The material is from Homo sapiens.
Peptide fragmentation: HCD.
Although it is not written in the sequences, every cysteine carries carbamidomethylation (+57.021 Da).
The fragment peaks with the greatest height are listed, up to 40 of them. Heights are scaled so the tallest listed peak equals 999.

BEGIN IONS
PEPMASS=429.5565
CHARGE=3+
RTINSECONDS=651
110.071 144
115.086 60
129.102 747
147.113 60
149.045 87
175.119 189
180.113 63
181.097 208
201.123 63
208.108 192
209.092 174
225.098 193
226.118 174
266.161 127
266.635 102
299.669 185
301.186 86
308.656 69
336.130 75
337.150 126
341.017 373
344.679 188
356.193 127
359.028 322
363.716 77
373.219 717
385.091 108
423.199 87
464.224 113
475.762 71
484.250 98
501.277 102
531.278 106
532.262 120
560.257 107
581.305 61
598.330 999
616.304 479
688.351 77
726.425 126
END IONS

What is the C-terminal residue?
That is arginine (R).

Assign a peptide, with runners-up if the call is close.
(pyro)-QPQSHKPQPTR, near certain, 99%

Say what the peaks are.
110.071 -> imm H, 175.119 -> y1, 181.097 -> a2, 209.092 -> b2, 225.098 -> internal-SH, 226.118 -> internal-PQ, 266.161 -> internal-HK, 299.669 -> y5^2+, 337.150 -> b3, 356.193 -> y3-17, 363.716 -> y6^2+, 373.219 -> y3, 475.762 -> y8^2+, 484.250 -> y4-17, 501.277 -> y4, 531.278 -> y9-17^2+, 581.305 -> y5-17, 598.330 -> y5, 726.425 -> y6

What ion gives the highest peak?
It is y5 at m/z 598.330: the last 5 residues (PQPTR), charge 1+.

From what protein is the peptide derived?
La-related protein 1 (LARP1, Q6PKG0), residues 188 to 198.

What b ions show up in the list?
b2 and b3.

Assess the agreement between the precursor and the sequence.
From the calculated m/z, 429.5582, an error of -3.9 ppm follows.